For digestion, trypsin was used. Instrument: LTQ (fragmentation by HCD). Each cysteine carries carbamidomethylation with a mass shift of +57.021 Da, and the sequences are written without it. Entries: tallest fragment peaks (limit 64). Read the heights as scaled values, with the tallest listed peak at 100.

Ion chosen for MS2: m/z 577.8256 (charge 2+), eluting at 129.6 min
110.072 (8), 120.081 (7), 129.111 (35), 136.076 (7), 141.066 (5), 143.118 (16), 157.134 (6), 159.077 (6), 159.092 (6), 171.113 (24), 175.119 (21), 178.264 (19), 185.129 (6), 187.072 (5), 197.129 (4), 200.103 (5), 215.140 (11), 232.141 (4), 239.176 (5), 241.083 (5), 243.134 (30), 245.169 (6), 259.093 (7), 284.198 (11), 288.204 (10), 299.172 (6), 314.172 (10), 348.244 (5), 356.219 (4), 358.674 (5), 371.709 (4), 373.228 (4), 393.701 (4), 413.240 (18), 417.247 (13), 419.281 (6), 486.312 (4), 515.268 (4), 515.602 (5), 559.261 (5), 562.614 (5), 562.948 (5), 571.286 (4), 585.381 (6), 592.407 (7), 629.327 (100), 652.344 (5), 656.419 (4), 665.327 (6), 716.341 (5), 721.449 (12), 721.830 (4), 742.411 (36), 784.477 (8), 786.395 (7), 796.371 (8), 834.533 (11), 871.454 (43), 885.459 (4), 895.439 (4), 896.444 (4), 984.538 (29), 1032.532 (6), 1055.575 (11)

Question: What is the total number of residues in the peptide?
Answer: The peptide has 10 residues.

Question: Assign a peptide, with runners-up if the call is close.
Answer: VALEIPDIER (99%)

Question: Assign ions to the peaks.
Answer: a(2) = 143.118 | internal AL-28 = 157.134 | b(2) = 171.113 | y(1) = 175.119 | internal AL = 185.129 | internal LE-28 = 215.140 | internal LE = 243.134 | b(3) = 284.198 | internal ALE = 314.172 | internal LEI = 356.219 | y(6)^2 = 371.709 | b(4) = 413.240 | y(3) = 417.247 | y(5) = 629.327 | y(6) = 742.411 | y(7) = 871.454 | y(8) = 984.538 | y(9) = 1055.575

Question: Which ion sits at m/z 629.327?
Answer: The ion observed at m/z 629.327 is y(5). It represents the last 5 residues (PDIER), charge 1+.